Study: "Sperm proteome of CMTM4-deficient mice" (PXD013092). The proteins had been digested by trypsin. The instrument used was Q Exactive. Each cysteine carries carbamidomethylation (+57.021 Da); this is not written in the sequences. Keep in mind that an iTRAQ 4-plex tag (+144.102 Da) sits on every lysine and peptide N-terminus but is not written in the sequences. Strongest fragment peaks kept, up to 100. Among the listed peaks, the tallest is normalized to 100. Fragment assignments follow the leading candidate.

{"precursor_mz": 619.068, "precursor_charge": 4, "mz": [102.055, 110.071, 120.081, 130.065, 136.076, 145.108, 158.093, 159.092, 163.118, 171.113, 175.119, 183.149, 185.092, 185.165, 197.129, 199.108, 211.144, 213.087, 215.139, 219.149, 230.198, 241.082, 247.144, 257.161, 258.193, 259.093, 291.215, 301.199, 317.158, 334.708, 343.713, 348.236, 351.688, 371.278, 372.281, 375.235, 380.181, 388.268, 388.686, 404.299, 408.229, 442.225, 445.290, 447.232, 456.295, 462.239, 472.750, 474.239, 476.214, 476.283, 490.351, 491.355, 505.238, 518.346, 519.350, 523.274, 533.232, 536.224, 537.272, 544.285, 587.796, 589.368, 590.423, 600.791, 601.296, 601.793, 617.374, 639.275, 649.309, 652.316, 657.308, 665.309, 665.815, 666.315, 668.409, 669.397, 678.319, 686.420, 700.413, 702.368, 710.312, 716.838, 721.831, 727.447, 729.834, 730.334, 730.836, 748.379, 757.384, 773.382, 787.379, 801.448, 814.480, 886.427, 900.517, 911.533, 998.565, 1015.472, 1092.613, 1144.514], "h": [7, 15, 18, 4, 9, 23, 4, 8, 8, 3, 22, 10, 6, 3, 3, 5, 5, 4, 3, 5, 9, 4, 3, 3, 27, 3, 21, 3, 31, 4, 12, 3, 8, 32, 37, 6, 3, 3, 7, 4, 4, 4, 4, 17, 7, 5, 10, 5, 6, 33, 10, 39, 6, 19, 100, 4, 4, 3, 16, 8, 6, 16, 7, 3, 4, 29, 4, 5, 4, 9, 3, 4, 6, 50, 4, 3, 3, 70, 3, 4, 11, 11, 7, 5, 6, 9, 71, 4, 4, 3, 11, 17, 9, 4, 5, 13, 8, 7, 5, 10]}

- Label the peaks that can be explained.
  175.119 = y(1); 375.235 = y(3); 476.283 = y(4); 589.368 = y(5); 801.448 = y(7); 900.517 = y(8); 317.158 = b(2); 408.229 = b(5)²⁺; 472.750 = b(6)²⁺; 537.272 = b(7)²⁺; 601.793 = b(8)²⁺; 666.315 = b(9)²⁺; 730.836 = b(10)²⁺; 787.379 = b(11)²⁺; 158.093 = y(1)-NH3; 257.161 = y(2)-NH3; 669.397 = y(6)-NH3; 657.308 = b(9)-H2O²⁺; 721.831 = b(10)-H2O²⁺; 757.384 = PKEEE internal; 886.427 = PKEEEE internal; 102.055 = imm E; 145.108 = cleaved tag

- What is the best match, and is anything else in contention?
  GDPKEEEEEELVDPLTTVR, firm, 99%

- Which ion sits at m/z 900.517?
  The peak at m/z 900.517 comes from y(8), that is, the last 8 residues (VDPLTTVR), charge 1+.

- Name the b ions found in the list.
  b2, b5, b6, b7, b8, b9, b10 and b11.